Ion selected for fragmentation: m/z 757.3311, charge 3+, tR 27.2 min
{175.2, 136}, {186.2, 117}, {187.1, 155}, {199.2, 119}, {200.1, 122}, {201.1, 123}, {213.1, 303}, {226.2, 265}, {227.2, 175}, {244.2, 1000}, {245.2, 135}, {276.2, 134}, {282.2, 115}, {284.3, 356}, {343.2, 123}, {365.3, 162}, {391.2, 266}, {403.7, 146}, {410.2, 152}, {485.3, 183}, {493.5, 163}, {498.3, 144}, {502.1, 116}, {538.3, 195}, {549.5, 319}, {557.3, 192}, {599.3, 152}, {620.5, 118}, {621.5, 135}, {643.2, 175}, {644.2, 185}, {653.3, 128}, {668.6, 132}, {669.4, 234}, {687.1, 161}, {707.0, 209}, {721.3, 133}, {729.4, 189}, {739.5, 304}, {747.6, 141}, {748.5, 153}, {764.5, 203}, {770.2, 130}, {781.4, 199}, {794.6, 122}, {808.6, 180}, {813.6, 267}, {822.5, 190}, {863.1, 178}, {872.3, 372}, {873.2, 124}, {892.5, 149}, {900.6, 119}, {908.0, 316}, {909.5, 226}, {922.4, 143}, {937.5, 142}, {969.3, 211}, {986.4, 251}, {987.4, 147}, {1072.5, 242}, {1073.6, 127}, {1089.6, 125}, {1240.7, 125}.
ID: GSHQM[Oxidation]SLDNPDYQQDFFPK
Probability correct: 99%
PTMs: oxidation on M5 | Monoisotopic mass: 2268.9746 Da | Precursor error: -1.4 ppm | Share of listed intensity explained: 38% | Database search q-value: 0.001 | From protein: Epidermal growth factor receptor (Egfr, Q01279) | Position in protein: 1161-1179 | Measured neutral mass: 2268.971 Da
Ion assignments:
244.2: y2
391.2: y3
538.3: y4
653.3: y5
781.4: y6
909.5: y7
1072.5: y8
643.2: y10^2
282.2: b3
410.2: b4
557.3: b5
644.2: b6
872.3: b8
986.4: b9
226.2: y2-H2O
892.5: y7-NH3
729.4: a7
873.2: b8 isotope
987.4: b9 isotope
1073.6: y8 isotope

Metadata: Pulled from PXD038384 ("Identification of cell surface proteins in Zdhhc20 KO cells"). The sample is from Mus musculus. Experimental condition: material: pancreatic cancer cells; genotype: wild type (parental); extract: cell surface biotinylation enrichment. The proteins had been digested by trypsin. Measured on Orbitrap Fusion Lumos (HCD). Fragment tolerance: 0.5 m/z.